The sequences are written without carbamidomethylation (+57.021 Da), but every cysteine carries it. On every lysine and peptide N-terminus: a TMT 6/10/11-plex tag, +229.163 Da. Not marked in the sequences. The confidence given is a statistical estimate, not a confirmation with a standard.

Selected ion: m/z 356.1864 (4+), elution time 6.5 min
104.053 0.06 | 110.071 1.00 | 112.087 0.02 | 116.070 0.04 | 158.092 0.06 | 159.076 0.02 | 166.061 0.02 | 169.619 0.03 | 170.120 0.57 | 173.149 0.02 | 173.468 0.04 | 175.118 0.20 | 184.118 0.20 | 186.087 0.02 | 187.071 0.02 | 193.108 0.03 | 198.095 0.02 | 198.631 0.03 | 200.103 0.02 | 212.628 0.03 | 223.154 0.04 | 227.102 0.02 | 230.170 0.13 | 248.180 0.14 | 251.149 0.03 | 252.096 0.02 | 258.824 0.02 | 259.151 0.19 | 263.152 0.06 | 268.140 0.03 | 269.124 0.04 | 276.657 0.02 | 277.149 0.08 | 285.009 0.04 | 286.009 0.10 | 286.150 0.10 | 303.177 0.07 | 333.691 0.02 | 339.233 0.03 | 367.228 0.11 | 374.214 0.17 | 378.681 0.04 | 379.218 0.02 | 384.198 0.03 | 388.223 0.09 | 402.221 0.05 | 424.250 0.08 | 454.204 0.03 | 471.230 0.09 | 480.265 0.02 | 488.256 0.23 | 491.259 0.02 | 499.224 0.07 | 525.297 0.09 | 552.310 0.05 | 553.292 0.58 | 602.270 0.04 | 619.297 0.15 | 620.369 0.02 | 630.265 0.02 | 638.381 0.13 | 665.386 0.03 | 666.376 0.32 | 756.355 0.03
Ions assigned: Imm-M = 104.053, Imm-H = 110.071, Imm-R-17 = 112.087, y1-17 = 158.092, GQ[Deamidated]-28 internal = 159.076, y1 = 175.118, b1^2 = 184.118, NA internal = 186.087, GQ[Deamidated] internal = 187.071, AQ internal = 200.103, b2^2 = 212.628, LH-28 internal = 223.154, cleaved tag = 230.170, LH internal = 251.149, b3^2 = 277.149, y2-17 = 286.150, y2 = 303.177, b4^2 = 333.691, a1 = 339.233, b1 = 367.228, y3 = 374.214, y6^2 = 378.681, b5^2 = 402.221, b2 = 424.250, y4-17 = 471.230, y4 = 488.256, a3 = 525.297, b3 = 553.292, y5-17 = 602.270, y5 = 619.297, a4 = 638.381, b4 = 666.376, y6 = 756.355
Likeliest peptide: HGQ[Deamidated]LHMNAQR (0.98)
PTMs: deamidation on Q3
Formula: C56[13C]4H97N20[15N]O17S
Calculated mass: 1420.7197 Da
Mass error: -2.2 ppm
Explained intensity: 70%
Cleavages seen: 9 of 9
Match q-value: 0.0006
Protein: UTP--glucose-1-phosphate uridylyltransferase (CTHT_0053750, G0SBJ0)
Protein positions: 508-517
Protein's organism: Chaetomium thermophilum
Precursor neutral mass: 1420.716 Da
Residues whose order the peaks leave open: none

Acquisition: The sample is from Thermochaetoides thermophila. Sample details: strain: CGMCC 3.17990; material: mycelium; medium: CCM medium; time: 3 days growth; temperature: 30, 50 and 55 °C mixed in one TMT set; fraction: 16. Proteins were proteolysed with trypsin. Run on Q Exactive Plus, fragmented with HCD.